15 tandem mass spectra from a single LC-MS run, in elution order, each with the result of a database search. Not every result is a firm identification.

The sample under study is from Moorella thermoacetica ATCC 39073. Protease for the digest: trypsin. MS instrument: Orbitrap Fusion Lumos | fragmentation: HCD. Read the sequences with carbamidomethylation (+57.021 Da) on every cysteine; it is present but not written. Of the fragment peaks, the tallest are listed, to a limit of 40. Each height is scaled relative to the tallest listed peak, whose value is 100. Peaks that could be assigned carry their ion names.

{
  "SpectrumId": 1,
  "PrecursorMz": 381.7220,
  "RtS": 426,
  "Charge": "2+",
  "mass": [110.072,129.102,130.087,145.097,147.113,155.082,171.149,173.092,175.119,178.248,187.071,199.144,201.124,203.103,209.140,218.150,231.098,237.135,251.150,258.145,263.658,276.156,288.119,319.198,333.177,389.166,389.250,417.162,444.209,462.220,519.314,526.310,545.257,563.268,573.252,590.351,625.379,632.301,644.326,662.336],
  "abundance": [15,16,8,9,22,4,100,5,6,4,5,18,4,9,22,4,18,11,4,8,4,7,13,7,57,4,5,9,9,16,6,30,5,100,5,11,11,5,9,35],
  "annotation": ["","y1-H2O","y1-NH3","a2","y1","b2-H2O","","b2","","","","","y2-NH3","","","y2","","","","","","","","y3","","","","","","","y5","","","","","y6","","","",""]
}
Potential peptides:
#1 ATATVTAK - high, 90%
Monoisotopic mass: 761.4283 Da
Matched intensity: 15%
Backbone bonds with an ion: 5 of 7
Order not fixed by the main ion series: A1-T2, T4-V5

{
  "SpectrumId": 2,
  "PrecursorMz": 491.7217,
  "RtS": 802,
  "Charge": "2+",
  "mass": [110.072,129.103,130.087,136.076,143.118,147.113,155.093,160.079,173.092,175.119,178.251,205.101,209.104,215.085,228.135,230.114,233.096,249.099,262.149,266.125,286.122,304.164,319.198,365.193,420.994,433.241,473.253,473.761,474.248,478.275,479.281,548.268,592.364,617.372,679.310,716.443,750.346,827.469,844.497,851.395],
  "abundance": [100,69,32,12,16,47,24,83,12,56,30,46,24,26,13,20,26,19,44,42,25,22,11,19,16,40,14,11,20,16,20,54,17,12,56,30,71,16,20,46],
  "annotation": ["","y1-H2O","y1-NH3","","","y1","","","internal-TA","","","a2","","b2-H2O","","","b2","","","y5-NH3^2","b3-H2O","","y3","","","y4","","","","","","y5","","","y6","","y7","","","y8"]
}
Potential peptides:
#1 MTAMDNATK - very high, 99%
Monoisotopic mass: 981.4260 Da
Matched intensity: 47%
Backbone bonds with an ion: 7 of 8
Order not fixed by the main ion series: A7-T8

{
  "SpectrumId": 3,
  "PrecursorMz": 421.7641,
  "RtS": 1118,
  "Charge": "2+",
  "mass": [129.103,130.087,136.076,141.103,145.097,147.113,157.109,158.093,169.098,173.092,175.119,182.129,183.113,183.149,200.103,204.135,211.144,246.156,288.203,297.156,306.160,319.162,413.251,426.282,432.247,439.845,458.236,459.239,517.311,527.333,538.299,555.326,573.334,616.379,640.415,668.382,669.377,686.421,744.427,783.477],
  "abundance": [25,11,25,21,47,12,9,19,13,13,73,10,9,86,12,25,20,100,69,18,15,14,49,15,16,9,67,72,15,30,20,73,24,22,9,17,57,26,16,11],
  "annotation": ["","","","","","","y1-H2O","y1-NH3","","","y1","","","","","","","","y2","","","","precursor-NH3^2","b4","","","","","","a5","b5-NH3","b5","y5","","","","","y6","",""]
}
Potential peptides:
#1 RLGVEIR - very high, 99%
Monoisotopic mass: 841.5134 Da
Matched intensity: 34%
Backbone bonds with an ion: 5 of 6
Order not fixed by the main ion series: G3-V4
Probably mixed in: PAQILDGK (2+, m/z 421.24): y1 147.113, b2 169.098, y2 204.135, b3 297.156, y3 319.162, y4 432.247, y7 744.427

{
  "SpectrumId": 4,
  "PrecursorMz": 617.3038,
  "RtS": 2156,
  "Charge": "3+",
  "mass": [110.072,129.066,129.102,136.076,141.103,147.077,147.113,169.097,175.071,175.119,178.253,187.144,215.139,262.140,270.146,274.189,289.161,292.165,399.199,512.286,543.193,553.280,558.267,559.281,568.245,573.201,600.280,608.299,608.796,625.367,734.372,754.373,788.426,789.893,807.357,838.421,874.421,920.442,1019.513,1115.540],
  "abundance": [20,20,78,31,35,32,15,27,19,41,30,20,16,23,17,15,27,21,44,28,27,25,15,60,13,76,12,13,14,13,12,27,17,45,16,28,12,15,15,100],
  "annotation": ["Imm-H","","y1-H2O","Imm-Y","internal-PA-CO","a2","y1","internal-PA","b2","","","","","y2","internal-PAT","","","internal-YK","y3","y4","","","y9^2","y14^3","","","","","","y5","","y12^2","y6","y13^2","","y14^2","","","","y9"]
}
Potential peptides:
#1 SSPATYKPDDYIIHDK - very high, 99%
Monoisotopic mass: 1848.8894 Da
Matched intensity: 62%
Backbone bonds with an ion: 10 of 15
Order not fixed by the main ion series: T5-K7, P8-D10

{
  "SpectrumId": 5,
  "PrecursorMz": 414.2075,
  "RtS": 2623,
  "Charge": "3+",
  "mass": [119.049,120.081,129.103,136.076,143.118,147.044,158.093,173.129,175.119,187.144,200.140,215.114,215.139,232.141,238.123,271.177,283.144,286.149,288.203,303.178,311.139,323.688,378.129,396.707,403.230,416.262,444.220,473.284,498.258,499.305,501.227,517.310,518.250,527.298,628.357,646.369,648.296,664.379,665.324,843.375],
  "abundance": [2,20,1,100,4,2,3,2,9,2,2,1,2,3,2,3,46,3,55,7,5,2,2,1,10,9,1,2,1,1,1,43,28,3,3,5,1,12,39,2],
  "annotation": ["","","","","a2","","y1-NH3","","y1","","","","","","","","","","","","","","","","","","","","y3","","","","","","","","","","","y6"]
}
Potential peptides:
#1 GINLTEDHWR - low, 60%
Probably mixed in: YFTLAGR (2+, m/z 414.22): y2 232.141, y3 303.178, b2 311.139, y4 416.262, y5 517.310, y6 664.379

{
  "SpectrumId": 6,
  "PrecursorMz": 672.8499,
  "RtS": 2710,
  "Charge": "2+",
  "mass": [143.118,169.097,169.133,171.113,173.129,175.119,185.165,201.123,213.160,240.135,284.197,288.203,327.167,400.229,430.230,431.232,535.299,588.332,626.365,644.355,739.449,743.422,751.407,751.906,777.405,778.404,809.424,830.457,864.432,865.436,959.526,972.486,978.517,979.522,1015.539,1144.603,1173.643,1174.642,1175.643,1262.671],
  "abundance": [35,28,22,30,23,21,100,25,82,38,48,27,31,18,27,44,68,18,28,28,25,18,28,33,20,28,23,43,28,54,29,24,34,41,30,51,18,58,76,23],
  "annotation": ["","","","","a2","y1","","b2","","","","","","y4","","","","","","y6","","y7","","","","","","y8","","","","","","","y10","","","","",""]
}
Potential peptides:
#1 LSEGQSVMLAGPR - high, 90%
Monoisotopic mass: 1343.6867 Da
Matched intensity: 14%
Backbone bonds with an ion: 7 of 12
Order not fixed by the main ion series: L1-S2, G4-Q5, M8-L9, A10-P12

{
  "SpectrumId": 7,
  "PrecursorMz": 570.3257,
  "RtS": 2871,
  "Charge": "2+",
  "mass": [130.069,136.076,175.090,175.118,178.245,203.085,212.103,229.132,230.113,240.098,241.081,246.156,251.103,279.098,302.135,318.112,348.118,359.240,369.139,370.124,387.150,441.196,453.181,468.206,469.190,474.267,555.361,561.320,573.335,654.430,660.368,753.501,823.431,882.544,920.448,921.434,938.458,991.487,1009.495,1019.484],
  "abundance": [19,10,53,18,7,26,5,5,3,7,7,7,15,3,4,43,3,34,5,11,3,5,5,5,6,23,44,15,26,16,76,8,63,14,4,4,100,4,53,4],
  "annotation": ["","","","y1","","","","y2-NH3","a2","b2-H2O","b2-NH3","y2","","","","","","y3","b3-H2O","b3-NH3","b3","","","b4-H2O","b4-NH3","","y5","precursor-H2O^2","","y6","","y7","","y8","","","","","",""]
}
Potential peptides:
#1 QEEVVPVLAR - very high, 99%
Monoisotopic mass: 1138.6346 Da
Matched intensity: 27%
Backbone bonds with an ion: 7 of 9
Order not fixed by the main ion series: Q1-E2, P6-V7
Probably mixed in: MADYSVDIAR (2+, m/z 570.77): b2 203.085, b3 318.112, y4 474.267, y5 573.335, y6 660.368, y7 823.431, y8 938.458, y9 1009.495

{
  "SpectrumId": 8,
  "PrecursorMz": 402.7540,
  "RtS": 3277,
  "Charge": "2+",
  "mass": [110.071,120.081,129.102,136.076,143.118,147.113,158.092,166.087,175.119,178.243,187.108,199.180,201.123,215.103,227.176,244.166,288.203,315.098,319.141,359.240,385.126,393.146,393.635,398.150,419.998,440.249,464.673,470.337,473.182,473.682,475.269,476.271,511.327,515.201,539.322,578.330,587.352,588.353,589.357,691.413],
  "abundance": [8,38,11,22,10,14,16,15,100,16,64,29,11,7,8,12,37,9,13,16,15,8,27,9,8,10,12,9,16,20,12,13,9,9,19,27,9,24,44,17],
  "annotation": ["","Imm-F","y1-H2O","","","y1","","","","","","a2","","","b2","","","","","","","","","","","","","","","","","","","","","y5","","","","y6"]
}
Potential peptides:
#1 LLFNGIK - high, 90%
Monoisotopic mass: 803.4905 Da
Matched intensity: 19%
Backbone bonds with an ion: 3 of 6
Order not fixed by the main ion series: F3-I6

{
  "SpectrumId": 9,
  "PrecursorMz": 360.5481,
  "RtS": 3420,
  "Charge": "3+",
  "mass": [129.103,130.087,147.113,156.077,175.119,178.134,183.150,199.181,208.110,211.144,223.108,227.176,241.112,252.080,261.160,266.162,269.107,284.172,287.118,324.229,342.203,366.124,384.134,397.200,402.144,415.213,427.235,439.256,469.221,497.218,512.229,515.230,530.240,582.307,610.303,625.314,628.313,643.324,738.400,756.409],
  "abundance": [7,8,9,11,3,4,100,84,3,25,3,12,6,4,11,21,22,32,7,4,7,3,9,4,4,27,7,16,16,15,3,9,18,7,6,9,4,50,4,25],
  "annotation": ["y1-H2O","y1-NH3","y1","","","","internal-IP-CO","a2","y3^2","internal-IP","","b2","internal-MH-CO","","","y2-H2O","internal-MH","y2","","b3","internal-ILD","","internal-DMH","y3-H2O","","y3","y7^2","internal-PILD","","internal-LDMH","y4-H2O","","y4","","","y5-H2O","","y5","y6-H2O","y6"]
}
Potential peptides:
#1 IIPILDMHK - very high, 99%
Monoisotopic mass: 1078.6209 Da
Matched intensity: 85%
Backbone bonds with an ion: 7 of 8
Order not fixed by the main ion series: none

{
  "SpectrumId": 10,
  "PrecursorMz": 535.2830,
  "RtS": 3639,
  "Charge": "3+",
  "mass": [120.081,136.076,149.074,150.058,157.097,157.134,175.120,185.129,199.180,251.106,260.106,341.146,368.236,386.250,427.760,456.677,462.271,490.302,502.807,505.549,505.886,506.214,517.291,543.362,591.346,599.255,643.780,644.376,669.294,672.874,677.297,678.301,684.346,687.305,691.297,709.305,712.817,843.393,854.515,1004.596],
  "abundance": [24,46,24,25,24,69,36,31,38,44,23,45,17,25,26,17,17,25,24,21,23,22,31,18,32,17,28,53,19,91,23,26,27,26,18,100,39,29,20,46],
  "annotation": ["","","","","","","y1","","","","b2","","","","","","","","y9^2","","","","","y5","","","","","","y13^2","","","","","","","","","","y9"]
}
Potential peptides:
#1 MQPGADPNHLLALAR - high, 90%
Monoisotopic mass: 1602.8300 Da
Matched intensity: 18%
Backbone bonds with an ion: 4 of 14
Order not fixed by the main ion series: M1-Q2, P3-D6, P7-L10, L11-A14

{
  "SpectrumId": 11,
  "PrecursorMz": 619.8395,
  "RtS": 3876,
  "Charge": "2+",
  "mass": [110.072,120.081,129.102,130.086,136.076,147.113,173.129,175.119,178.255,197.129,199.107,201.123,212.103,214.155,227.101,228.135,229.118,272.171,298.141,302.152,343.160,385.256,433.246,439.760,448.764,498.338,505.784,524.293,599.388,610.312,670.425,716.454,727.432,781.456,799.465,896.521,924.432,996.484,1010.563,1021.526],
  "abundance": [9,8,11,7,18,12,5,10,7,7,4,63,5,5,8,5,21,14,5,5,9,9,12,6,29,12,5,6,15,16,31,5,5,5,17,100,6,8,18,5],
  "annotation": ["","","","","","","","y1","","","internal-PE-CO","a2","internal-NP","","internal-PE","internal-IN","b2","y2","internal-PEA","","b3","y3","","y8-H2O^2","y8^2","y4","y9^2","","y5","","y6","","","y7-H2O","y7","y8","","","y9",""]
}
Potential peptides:
#1 DINPEATIIPR - very high, 99%
Monoisotopic mass: 1237.6667 Da
Matched intensity: 71%
Backbone bonds with an ion: 9 of 10
Order not fixed by the main ion series: D1-I2

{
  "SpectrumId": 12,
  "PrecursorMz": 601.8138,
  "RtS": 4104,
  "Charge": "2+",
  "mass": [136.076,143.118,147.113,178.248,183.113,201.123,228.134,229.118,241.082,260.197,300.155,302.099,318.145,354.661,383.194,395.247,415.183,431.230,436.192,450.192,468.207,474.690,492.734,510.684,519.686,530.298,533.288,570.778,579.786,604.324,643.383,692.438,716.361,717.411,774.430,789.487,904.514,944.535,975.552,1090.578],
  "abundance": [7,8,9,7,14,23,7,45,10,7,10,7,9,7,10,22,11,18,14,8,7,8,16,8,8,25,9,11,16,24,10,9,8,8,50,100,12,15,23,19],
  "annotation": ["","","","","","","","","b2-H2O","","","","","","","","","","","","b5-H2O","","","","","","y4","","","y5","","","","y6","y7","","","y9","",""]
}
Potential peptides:
#1 EEGIGLAIMNR - very high, 99%
Monoisotopic mass: 1201.6125 Da
Matched intensity: 19%
Backbone bonds with an ion: 5 of 10
Order not fixed by the main ion series: G3-I4, I8-R11
Probably mixed in: LDADPGYLVIK (2+, m/z 602.34): y1 147.113, b2 229.118, y2 260.197, b3 300.155, b4 415.183, y6 692.438, y7 789.487, y8 904.514, y9 975.552, y10 1090.578

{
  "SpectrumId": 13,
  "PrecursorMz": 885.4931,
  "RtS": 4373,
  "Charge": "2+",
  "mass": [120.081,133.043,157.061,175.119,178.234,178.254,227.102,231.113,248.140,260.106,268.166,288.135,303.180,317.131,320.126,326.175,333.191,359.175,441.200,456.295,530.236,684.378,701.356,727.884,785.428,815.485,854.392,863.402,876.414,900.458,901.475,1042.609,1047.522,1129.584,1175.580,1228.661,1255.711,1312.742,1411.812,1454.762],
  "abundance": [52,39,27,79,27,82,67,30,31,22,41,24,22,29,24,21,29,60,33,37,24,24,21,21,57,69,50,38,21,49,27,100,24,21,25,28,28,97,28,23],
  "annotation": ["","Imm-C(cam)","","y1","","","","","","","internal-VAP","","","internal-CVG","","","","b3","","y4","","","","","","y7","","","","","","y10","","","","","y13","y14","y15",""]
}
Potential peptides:
#1 VVCVGGGVGVAPVYPIAR - high, 90%
Monoisotopic mass: 1768.9658 Da
Matched intensity: 39%
Backbone bonds with an ion: 7 of 17
Order not fixed by the main ion series: V1-C3, G6-V8, G9-A11, P12-Y14, P15-A17

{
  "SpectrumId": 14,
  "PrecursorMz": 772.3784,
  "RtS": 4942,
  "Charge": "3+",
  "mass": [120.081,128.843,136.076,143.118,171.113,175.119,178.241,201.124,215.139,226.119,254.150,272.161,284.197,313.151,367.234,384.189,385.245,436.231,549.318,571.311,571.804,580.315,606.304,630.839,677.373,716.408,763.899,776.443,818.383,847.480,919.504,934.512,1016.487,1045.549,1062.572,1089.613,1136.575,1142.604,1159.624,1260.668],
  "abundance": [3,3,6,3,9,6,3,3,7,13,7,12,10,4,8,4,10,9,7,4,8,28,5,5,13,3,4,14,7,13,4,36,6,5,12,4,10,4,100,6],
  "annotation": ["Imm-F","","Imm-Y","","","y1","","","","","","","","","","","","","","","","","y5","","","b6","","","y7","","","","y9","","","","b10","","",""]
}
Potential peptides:
#1 RPYLSVFGTDYPTPDGTCIR - high, 90%
Monoisotopic mass: 2314.1052 Da
Matched intensity: 11%
Backbone bonds with an ion: 6 of 19
Order not fixed by the main ion series: R1-V6, F7-D10, P12-T13, P14-D15, G16-I19

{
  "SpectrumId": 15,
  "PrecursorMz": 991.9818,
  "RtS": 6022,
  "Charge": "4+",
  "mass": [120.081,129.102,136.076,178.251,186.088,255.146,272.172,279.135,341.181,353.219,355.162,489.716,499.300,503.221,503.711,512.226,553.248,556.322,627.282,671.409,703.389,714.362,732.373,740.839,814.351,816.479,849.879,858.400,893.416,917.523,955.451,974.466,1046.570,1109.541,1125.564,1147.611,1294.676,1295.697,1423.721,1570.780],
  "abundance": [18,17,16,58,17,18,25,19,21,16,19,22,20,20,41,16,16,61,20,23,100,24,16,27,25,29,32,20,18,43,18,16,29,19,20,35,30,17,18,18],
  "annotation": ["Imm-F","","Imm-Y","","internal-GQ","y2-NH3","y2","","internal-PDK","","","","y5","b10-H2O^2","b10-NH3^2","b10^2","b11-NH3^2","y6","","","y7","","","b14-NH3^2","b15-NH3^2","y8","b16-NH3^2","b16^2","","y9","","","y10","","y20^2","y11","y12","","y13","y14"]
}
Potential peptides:
#1 QTGGHGQYGHVFIDM[+15.9949]APLPDKEFEFTETIFGGAVPR - high, 90%
Monoisotopic mass: 3963.8890 Da
Matched intensity: 69%
Backbone bonds with an ion: 13 of 35
Order not fixed by the main ion series: Q1-H10, V11-A16, P17-E22, G32-V34, P35-R36